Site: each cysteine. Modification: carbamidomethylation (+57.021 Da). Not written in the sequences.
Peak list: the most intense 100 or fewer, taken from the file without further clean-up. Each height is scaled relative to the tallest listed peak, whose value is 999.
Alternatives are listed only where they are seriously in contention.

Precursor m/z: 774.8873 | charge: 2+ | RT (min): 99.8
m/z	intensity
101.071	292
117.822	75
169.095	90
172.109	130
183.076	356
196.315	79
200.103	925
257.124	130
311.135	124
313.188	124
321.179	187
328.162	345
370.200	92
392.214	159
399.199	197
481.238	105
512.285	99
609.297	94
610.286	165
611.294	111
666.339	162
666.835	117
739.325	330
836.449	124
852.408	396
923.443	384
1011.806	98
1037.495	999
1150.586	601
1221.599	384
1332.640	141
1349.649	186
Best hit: AQQALNALESMASSK
Probability: 99%
Calculated mass: 1547.7614 Da | Error: -0.8 ppm | Intensity explained: 90% | Species: Homo sapiens | Neutral mass: 1547.760 Da
Ions assigned:
1037.495	y10+
200.103	b2+
1150.586	y11+
852.408	y8+
923.443	y9+
1221.599	y12+
183.076	b2-NH3+
328.162	b3+
739.325	y7+
101.071	immonium Q
399.199	b4+
321.179	y3+
1349.649	y13+
610.286	y6+
666.339	y13-H2O++
392.214	y4+
1332.640	y13-NH3+
257.124	internal-QQ
172.109	a2+
313.188	internal-QAL
311.135	b3-NH3+
611.294	y6+ M+1
512.285	b5+
609.297	b6-NH3+

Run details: Material from Homo sapiens was analysed. Sample details: material: cultured cells; method: SILAC triplex (light, medium, heavy), Q Exactive HCD DDA; mixed cell types: embryonic stem cells, embryonic stem cell-derived MSC, bone marrow-derived MSC; extract: cytosolic protein fraction; fraction: 6. Peptides were produced with trypsin as the protease. The fragmentation method was HCD.